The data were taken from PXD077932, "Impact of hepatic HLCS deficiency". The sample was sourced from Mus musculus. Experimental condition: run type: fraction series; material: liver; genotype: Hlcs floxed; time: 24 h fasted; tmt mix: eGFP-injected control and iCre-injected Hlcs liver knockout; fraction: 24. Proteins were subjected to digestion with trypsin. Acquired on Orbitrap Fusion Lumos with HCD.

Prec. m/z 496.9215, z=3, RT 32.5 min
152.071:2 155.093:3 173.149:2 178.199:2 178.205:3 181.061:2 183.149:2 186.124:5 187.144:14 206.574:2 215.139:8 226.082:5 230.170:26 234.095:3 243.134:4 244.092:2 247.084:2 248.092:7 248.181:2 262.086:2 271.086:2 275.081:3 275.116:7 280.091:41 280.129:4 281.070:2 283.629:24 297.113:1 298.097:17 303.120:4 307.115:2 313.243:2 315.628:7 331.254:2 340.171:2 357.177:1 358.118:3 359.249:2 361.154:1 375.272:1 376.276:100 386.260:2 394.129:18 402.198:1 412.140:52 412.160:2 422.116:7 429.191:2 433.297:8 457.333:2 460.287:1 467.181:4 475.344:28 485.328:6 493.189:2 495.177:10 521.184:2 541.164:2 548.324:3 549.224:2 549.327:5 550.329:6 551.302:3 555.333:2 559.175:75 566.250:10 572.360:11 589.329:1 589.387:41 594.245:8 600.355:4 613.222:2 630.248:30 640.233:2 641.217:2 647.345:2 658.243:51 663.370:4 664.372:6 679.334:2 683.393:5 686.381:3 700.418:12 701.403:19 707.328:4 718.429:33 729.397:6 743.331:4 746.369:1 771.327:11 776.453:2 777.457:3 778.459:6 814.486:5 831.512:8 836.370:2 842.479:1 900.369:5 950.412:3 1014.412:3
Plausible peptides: {"HC[Carbamidomethyl]NM[Oxidation]VLENVK[TMT6plex]": "99%"}
PTMs: carbamidomethylation on C2, oxidation on M4 and a TMT 6/10/11-plex tag on K10 | Molecular formula: C59[13C]4H106N17[15N]O19S2 | Precursor mass error: -0.1 ppm | Bond coverage: 8 of 9 | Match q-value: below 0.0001 | Source protein: Small nuclear ribonucleoprotein Sm D2 (Snrpd2, P62317) | Precursor neutral mass: 1487.743 Da | Residues whose order the peaks leave open: H1-C2
Labelled peaks: 376.276 -> y1, 475.344 -> y2, 589.387 -> y3, 718.429 -> y4, 831.512 -> y5, 298.097 -> b2, 412.140 -> b3, 206.574 -> b3^2+, 559.175 -> b4, 280.091 -> b4^2+, 658.243 -> b5, 771.327 -> b6, 900.369 -> b7, 1014.412 -> b8, 359.249 -> y1-NH3, 457.333 -> y2-H2O, 572.360 -> y3-NH3, 700.418 -> y4-H2O, 701.403 -> y4-NH3, 814.486 -> y5-NH3, 394.129 -> b3-H2O, 495.177 -> b4-CH4SO, 541.164 -> b4-H2O, 271.086 -> b4-H2O^2+, 594.245 -> b5-CH4SO, 640.233 -> b5-H2O, 641.217 -> b5-NH3, 707.328 -> b6-CH4SO, 836.370 -> b7-CH4SO, 950.412 -> b8-CH4SO, 630.248 -> a5, 743.331 -> a6, 215.139 -> internal LE-CO, 226.082 -> internal EN-H2O, 243.134 -> internal LE, 244.092 -> internal EN, 247.084 -> internal C[Carbamidomethyl]N-CO, 262.086 -> internal NM[Oxidation], 275.081 -> internal C[Carbamidomethyl]N, 357.177 -> internal LEN, 361.154 -> internal NM[Oxidation]V, 422.116 -> internal C[Carbamidomethyl]NM[Oxidation], 521.184 -> internal C[Carbamidomethyl]NM[Oxidation]V, 230.170 -> cleaved tag